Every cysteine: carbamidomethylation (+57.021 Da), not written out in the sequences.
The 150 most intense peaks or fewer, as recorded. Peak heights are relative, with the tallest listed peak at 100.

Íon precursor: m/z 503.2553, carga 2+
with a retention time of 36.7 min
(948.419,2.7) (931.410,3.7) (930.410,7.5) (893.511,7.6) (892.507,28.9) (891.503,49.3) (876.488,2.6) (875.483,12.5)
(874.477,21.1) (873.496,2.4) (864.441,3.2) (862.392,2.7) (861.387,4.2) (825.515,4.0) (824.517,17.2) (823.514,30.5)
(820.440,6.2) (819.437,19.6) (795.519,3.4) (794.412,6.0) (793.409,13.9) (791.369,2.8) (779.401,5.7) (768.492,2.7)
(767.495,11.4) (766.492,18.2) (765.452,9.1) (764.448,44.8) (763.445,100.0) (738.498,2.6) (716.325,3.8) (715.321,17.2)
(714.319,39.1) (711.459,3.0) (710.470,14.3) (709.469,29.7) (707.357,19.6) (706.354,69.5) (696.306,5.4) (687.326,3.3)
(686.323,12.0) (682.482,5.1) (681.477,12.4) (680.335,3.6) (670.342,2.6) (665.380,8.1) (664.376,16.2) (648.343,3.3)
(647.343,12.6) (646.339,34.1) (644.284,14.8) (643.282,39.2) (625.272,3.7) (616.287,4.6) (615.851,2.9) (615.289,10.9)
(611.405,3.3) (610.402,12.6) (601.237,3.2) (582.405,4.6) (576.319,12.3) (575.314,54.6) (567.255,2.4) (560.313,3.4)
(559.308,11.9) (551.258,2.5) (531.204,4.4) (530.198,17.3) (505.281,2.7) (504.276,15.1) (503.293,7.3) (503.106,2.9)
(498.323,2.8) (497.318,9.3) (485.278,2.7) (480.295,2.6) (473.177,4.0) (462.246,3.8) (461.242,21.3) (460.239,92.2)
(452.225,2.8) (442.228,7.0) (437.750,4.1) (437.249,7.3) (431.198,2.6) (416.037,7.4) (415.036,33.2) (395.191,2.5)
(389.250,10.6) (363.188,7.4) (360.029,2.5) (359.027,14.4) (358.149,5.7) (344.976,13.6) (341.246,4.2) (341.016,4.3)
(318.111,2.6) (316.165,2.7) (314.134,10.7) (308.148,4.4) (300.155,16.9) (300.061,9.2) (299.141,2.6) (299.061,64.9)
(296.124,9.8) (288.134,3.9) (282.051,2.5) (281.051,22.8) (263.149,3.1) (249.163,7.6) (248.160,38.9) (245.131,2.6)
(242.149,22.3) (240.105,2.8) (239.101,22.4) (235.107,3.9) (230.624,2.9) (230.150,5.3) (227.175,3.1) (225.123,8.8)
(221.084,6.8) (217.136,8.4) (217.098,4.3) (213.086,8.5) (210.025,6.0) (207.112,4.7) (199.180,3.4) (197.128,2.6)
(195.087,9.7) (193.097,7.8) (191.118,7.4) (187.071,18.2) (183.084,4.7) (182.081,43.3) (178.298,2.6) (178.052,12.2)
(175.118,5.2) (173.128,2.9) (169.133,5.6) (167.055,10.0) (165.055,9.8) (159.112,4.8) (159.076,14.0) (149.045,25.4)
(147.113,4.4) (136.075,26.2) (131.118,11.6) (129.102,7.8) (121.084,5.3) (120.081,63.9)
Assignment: DALMADITR, 90%
Formula: C41H72N12O15S
Precursor error: -0.0 ppm
Bonds covered: 5 of 8
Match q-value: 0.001
Precursor neutral mass: 1004.496 Da
Peak identities: 159.076 a2, 175.118 y1, 187.071 b2, 300.155 b3, 389.250 y3, 431.198 b4, 575.314 y5, 576.319 y5 M+1, 706.354 y6, 707.357 y6 M+1, 819.437 y7, 820.440 y7 M+1

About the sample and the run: Protein digestion was performed with trypsin. The spectra come from LTQ Orbitrap Elite, and fragmentation was by HCD.